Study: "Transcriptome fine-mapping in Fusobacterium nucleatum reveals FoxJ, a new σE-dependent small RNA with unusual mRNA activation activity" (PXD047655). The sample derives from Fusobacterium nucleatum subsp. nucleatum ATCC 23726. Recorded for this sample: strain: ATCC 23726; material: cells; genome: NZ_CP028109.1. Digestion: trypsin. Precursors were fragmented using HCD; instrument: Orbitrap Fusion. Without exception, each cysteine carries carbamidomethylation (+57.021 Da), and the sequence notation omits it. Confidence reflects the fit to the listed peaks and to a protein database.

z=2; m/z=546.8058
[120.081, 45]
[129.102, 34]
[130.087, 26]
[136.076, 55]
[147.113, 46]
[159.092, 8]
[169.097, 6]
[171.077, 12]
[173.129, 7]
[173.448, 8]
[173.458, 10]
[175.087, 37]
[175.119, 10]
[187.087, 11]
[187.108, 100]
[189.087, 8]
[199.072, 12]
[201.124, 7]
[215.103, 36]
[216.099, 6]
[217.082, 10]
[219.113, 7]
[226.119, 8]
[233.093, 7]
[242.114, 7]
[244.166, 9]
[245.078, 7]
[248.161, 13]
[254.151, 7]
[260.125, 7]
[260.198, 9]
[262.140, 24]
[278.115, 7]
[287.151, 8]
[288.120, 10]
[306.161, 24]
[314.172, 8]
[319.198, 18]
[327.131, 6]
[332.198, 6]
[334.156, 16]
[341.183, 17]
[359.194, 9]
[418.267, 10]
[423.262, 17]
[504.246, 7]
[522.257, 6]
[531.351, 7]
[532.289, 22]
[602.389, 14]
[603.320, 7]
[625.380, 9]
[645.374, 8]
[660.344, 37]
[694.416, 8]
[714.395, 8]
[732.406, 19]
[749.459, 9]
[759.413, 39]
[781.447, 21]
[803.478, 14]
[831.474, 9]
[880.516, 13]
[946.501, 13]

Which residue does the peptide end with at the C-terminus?
K, lysine.

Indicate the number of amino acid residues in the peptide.
Number of residues: 9.

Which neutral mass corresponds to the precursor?
The calculation (m/z − 1.00728) × 2 returns 1091.597 Da.

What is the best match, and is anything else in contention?
FRIDISVDK 0.99

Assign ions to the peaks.
- 120.081: F immonium
- 129.102: y(1)-H2O
- 130.087: y(1)-NH3
- 147.113: y(1)
- 262.140: y(2)
- 287.151: b(2)-NH3
- 532.289: b(4)
- 645.374: b(5)
- 714.395: b(6)-H2O
- 732.406: b(6)
- 803.478: a(7)
- 831.474: b(7)
- 946.501: b(8)

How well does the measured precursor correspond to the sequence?
Taking 546.8060 as the calculated m/z, the error equals -0.4 ppm.

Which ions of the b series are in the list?
b4, b5, b6, b7 and b8.